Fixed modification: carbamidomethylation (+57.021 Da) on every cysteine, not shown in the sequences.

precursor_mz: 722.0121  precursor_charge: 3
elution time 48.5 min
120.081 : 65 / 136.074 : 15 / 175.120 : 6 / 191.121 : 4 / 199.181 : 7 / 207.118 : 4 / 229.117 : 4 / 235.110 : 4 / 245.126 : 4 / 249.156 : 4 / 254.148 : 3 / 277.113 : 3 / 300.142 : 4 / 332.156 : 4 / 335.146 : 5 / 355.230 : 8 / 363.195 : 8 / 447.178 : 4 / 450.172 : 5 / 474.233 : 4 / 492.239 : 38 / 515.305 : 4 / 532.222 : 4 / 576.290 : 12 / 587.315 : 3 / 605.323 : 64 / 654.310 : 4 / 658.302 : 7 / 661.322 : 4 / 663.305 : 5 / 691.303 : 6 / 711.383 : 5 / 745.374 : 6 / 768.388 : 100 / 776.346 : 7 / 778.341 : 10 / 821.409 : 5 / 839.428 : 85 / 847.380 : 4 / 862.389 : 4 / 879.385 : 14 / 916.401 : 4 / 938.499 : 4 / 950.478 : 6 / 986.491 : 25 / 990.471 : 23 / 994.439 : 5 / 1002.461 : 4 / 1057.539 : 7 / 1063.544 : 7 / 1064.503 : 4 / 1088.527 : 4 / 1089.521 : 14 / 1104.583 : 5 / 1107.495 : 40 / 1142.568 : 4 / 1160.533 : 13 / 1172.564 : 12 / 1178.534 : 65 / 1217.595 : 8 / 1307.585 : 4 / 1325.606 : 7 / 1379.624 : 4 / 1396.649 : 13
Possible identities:
  SPFPFSDTLDAFAYLETSR	almost certain
Elemental formula: C100H142N22O32; Theoretical neutral mass: 2163.0161 Da; Mass error: -0.7 ppm; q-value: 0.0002; From protein: 2-methylene-furan-3-one reductase-like (E5676_scaffold808G00900, A0A5A7T3Y7); Residues: 291-309; Taxon: Cucumis melo; Observed mass: 2163.014 Da; Order not fixed by the main ion series: S1-P2, P4-F5, T17-S18
Fragment matches: 768.388 y6; 839.428 y7; 1178.534 b11; 120.081 imm(F); 605.323 y5; 1107.495 b10; 492.239 y4; 986.491 y8; 990.471 y17 2+; 136.074 imm(Y); 879.385 b8; 1160.533 b11-H2O; 1396.649 b13; 1172.564 y10; 576.290 b5; 778.341 b7; 363.195 y3; 1057.539 y9; 1325.606 b12; 175.120 y1; 691.303 int. PFPFSD; 663.305 b6; 821.409 y7-H2O; 245.126 y2-NH3; 332.156 b3; 474.233 y4-H2O; 1307.585 b12-H2O; 229.117 int. LD; 661.322 int. PFSDTL; 587.315 y5-H2O

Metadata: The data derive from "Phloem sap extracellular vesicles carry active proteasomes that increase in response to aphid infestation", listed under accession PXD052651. The specimen is from Cucumis melo var. momordica. Conditions of this sample: material: phloem sap extracellular vesicles. Cleavage enzyme: trypsin. Instrument of acquisition: TripleTOF 5600.